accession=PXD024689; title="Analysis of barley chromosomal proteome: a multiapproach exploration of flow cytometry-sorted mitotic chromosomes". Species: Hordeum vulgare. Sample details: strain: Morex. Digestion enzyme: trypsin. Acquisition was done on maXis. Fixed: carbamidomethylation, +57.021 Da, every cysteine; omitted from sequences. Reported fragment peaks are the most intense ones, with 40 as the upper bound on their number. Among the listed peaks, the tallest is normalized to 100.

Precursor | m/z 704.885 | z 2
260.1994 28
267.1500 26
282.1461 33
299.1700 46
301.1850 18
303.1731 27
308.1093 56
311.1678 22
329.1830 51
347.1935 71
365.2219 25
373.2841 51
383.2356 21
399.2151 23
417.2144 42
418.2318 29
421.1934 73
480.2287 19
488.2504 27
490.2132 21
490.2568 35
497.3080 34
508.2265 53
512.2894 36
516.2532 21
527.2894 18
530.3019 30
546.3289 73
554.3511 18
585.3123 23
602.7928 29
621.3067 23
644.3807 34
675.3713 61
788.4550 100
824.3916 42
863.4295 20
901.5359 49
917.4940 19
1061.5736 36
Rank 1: SIFCILEKAEAK (0.99)
Mods: only the fixed ones; Elemental formula: C63H105N15O19S; Calculated mass: 1407.7432 Da; Share of listed intensity explained: 52%; Bond coverage: 7 of 11; Order not shown by the fragments: S1-F3, E10-K12
Fragment ions:
308.1093	internal FC
329.1830	y3-18
347.1935	y3
418.2318	y4
421.1934	internal IFC
480.2287	a4
490.2132	b4-18
508.2265	b4
516.2532	internal CILE
546.3289	y5
621.3067	b5
675.3713	y6
788.4550	y7
863.4295	b7
901.5359	y8
1061.5736	y9